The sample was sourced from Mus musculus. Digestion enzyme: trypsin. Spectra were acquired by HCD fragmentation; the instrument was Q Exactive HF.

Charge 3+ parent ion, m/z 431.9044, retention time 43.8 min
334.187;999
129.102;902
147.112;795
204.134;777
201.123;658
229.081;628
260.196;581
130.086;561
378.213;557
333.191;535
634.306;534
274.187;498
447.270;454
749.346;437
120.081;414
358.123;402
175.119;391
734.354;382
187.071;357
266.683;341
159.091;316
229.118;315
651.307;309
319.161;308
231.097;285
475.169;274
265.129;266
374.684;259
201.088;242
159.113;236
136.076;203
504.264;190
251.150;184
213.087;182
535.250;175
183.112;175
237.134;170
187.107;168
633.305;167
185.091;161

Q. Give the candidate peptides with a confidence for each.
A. PVHLITEEDLK, 0.99

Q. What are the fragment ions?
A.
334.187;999 b3
129.102;902 y1-H2O
147.112;795 y1
204.134;777 ?
201.123;658 ?
229.081;628 ?
260.196;581 y2
130.086;561 y1-NH3
378.213;557 ?
333.191;535 ?
634.306;534 ?
274.187;498 ?
447.270;454 b4
749.346;437 ?
120.081;414 ?
358.123;402 ?
175.119;391 ?
734.354;382 y6
187.071;357 ?
266.683;341 ?
159.091;316 ?
229.118;315 ?
651.307;309 ?
319.161;308 ?
231.097;285 ?
475.169;274 int TEED
265.129;266 ?
374.684;259 ?
201.088;242 ?
159.113;236 ?
136.076;203 ?
504.264;190 y4
251.150;184 ?
213.087;182 ?
535.250;175 ?
183.112;175 ?
237.134;170 ?
187.107;168 ?
633.305;167 y5
185.091;161 ?

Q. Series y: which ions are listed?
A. y1, y2, y4, y5 and y6.

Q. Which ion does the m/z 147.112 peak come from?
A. The ion y1 accounts for m/z 147.112: the last residue (K), charge 1+.

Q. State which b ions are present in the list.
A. b3 and b4.

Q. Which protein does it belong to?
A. E3 UFM1-protein ligase 1 (Ufl1, Q8CCJ3), residues 392 to 402.